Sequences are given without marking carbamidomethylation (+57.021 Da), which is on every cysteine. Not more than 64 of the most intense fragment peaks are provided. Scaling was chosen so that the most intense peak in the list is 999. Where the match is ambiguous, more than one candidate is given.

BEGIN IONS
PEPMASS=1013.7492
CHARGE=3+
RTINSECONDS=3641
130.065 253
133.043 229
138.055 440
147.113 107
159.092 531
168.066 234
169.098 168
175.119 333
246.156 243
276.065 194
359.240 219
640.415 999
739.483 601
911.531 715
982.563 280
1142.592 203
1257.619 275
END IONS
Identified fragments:
- 133.04: a1
- 159.09: Imm-W
- 169.10: internal PA
- 175.12: y1
- 246.16: y2
- 276.07: b2
- 359.24: y3
- 640.42: y6
- 739.48: y7
- 911.53: y9
- 982.56: y10
- 1142.59: y11
- 1257.62: y12
Match: CDQGCNTEECGWDGLDCAGDVPALLAR
Probability correct: 90%
Also possible: none close
PTMs: only the fixed ones
Chemical formula: C121H187N37O47S4
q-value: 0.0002
Protein's organism: Equus caballus
Measured neutral mass: 3038.226 Da

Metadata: Sample organism: Equus caballus. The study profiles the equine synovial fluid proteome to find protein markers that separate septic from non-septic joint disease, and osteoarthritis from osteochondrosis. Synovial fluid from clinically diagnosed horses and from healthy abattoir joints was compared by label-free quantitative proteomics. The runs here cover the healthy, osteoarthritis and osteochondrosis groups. Experimental condition: material: synovial fluid; health: osteoarthritis; extract: ProteoMiner low-abundance protein enrichment, on-bead tryptic digest. Proteins were digested with trypsin. Instrument for these spectra: Q Exactive.